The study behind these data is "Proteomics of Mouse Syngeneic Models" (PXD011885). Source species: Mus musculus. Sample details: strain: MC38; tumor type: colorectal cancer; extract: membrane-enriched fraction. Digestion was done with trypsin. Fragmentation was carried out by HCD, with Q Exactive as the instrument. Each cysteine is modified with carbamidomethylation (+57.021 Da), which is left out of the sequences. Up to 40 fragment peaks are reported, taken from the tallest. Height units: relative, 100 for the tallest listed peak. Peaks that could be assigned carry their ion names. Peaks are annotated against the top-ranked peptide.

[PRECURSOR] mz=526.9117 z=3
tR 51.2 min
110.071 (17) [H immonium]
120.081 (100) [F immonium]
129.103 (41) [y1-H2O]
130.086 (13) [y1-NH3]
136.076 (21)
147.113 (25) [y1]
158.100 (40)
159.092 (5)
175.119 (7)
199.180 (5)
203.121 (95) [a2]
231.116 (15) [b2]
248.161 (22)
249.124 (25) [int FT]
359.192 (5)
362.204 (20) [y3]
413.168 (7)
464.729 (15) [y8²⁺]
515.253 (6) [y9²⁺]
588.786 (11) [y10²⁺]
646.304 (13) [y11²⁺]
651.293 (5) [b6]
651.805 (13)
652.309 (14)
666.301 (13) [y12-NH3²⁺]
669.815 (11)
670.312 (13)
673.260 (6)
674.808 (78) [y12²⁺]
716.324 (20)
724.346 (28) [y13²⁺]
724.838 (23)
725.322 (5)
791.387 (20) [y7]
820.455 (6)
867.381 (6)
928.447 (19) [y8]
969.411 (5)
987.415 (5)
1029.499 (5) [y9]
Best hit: MVGDFTHDQSVSQK
Certainty: near certain, 99%
Mass error: -0.7 ppm | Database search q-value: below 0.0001 | Source protein: MKIAA0225 protein (Nup205, Q6ZQG1) | Taxon: Mus musculus | Order taken from the database: D8-V11, S12-Q13